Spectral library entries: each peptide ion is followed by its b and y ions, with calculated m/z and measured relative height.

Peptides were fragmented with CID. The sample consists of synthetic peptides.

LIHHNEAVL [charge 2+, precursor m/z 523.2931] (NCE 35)
231.170[4] "y_2+"
408.212[21] "b_7++"
410.209[1] "y_7++"
457.746[100] "b_8++"
466.751[1] "y_8++"
744.379[2] "b_6+"
815.416[13] "b_7+"
819.411[2] "y_7+"
914.484[5] "b_8+"

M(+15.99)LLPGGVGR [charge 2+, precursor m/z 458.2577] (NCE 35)
232.140[2] "y_2+"
261.127[25] "b_2+"
271.656[2] "y_6++"
328.198[2] "y_7++"
374.211[73] "b_3+"
445.252[1] "y_5+"
542.305[100] "y_6+"
655.389[16] "y_7+"
684.375[2] "b_7+"

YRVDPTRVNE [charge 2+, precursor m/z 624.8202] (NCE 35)
320.172[3] "b_2+"
444.738[3] "b_7++"
517.273[2] "y_4+"
534.267[100] "b_4+"
543.289[2] "y_9++"
551.294[8] "b_9++"
715.373[96] "y_6+"
830.400[2] "y_7+"
929.469[5] "y_8+"

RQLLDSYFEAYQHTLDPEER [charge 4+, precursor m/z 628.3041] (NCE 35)
265.632[13] "y_4++"
285.167[1] "b_2+"
304.162[3] "y_2+"
323.146[10] "y_5++"
357.201[2] "b_6++"
398.251[3] "b_3+"
430.211[22] "y_7++"
433.204[3] "y_3+"
438.732[15] "b_7++"
453.549[1] "y_11+++"
496.564[3] "y_12+++"
498.741[16] "y_8++"
511.335[6] "b_4+"
512.267[34] "b_8++"
530.257[43] "y_4+"
545.586[68] "y_13+++"
551.267[9] "b_13+++"
562.770[17] "y_9++"
576.788[46] "b_9++"
584.950[17] "b_14+++"
599.941[28] "y_14+++"
612.306[43] "b_10++"
622.644[1] "b_15+++"
644.302[51] "y_10++"
645.284[68] "y_5+"
660.987[13] "b_16+++"
679.820[83] "y_11++"
693.337[2] "b_17+++"
693.838[10] "b_11++"
704.988[1] "y_17+++"
713.394[13] "b_6+"
736.352[5] "b_18+++"
742.683[3] "y_18+++"
744.342[85] "y_12++"
757.867[9] "b_12++"
758.368[12] "y_6+"
779.366[3] "b_19+++"
785.369[1] "y_19+++"
817.876[100] "y_13++"
826.397[8] "b_13++"
859.416[4] "y_7+"
876.457[50] "b_7+"
899.408[5] "y_14++"
933.463[15] "b_15++"
990.976[17] "b_16++"
1000.437[4] "y_16++"
1023.526[3] "b_8+"
1152.568[1] "b_9+"

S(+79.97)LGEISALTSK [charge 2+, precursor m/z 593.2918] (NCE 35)
234.145[11] "y_2+"
281.090[13] "b_2+"
303.676[1] "y_6++"
335.193[34] "y_3+"
338.111[5] "b_3+"
424.740[4] "y_8++"
448.277[23] "y_4+"
453.251[3] "y_9++"
467.154[30] "b_4+"
509.793[2] "y_10++"
519.314[25] "y_5+"
580.238[41] "b_5+"
606.346[100] "y_6+"
667.270[4] "b_6+"
719.430[85] "y_7+"
738.307[3] "b_7+"
848.472[23] "y_8+"
851.391[3] "b_8+"
905.494[36] "y_9+"
952.439[3] "b_9+"
1039.471[4] "b_10+"

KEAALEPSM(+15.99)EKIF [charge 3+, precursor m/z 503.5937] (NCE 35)
166.086[13] "y_1+"
279.170[2] "y_2+"
321.676[6] "b_6++"
342.175[3] "y_5++"
370.203[1] "b_7++"
400.219[4] "b_4+"
407.265[2] "y_3+"
413.719[3] "b_8++"
434.218[100] "y_7++"
487.237[2] "b_9++"
513.303[14] "b_5+"
536.308[3] "y_4+"
615.805[16] "b_11++"
642.346[54] "b_6+"
672.347[72] "b_12++"
683.343[5] "y_5+"
690.839[1] "y_12++"
770.375[1] "y_6+"
867.428[7] "y_7+"

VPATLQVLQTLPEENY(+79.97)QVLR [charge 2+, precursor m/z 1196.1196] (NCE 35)
482.297[1] "b_5+"
515.330[1] "y_4+"
610.356[6] "b_6+"
709.424[5] "b_7+"
758.360[2] "y_5+"
822.508[7] "b_8+"
872.403[5] "y_6+"
950.567[10] "b_9+"
1001.445[2] "y_7+"
1051.615[6] "b_10+"
1130.488[4] "y_8+"
1146.585[22] "y_19++"
1164.699[24] "b_11+"
1227.541[100] "y_9+"
1340.625[24] "y_10+"
1390.794[1] "b_13+"
1441.672[22] "y_11+"
1519.837[1] "b_14+"
1682.815[12] "y_13+"
1781.883[5] "y_14+"

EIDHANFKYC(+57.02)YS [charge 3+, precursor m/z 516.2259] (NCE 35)
269.113[43] "y_2+"
495.220[29] "b_4+"
592.207[29] "y_4+"
639.782[29] "b_10++"
652.772[29] "y_10++"
721.314[100] "b_11++"

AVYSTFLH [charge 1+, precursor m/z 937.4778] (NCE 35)
269.161[10] "y_2+"
334.176[9] "b_3+"
416.229[35] "y_3+"
421.208[3] "b_4+"
517.277[28] "y_4+"
522.256[12] "b_5+"
604.309[52] "y_5+"
669.324[83] "b_6+"
767.372[100] "y_6+"
782.408[94] "b_7+"
866.441[10] "y_7+"